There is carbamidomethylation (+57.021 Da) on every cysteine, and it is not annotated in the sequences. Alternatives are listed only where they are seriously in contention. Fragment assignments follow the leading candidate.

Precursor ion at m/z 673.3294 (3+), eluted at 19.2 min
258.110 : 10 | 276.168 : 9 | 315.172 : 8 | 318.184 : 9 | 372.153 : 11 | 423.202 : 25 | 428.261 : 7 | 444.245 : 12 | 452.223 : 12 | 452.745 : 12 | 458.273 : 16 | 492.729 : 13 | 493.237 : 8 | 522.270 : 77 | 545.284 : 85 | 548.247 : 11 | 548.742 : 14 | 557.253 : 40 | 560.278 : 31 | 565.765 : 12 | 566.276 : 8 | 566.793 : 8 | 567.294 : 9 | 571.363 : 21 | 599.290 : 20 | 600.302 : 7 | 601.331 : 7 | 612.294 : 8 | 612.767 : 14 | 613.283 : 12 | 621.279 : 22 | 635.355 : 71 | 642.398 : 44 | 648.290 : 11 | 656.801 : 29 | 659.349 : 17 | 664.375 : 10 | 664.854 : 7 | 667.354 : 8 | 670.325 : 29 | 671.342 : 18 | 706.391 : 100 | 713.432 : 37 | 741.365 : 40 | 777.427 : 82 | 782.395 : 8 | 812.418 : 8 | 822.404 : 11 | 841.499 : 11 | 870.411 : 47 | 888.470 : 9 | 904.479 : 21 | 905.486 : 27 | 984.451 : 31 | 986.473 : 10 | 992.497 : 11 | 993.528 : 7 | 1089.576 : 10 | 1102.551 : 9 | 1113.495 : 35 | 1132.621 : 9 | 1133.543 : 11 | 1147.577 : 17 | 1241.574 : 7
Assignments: y6 706.391 | y7 777.427 | y4 522.270 | y5 635.355 | b9 870.411 | b11²⁺ 557.253 | b8 741.365 | y7-CH4SO 713.432 | b11 1113.495 | b10 984.451 | b7 670.325 | b13²⁺ 656.801 | y8 905.486 | y3 423.202 | b12²⁺ 621.279 | b6 599.290 | y4-CH4SO 458.273 | b11-NH3²⁺ 548.742 | b12-NH3²⁺ 612.767 | b10²⁺ 492.729 | b5 452.223 | y8-H2O²⁺ 444.245 | b11-H2O²⁺ 548.247 | NEQ internal 372.153 | b13-NH3²⁺ 648.290 | EQ internal 258.110 | y5²⁺ 318.184 | y2 276.168 | y8-NH3 888.470 | b4 315.172 | y10-NH3²⁺ 566.276 | b12 1241.574
Top hit: SGVAHFAAENEQAAIVM(ox)TR (confidence 99%)
Modified residues: oxidation on M17
Molecular formula: C85H136N26O29S
Calculated mass: 2016.9687 Da
Precursor mass error: -1.2 ppm
Bond coverage: 14 of 18
Observed mass: 2016.966 Da

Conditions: The sample is from Myxococcus xanthus. Protease used: trypsin. Peptides were fragmented with HCD and the spectra were recorded on Orbitrap Exploris 480.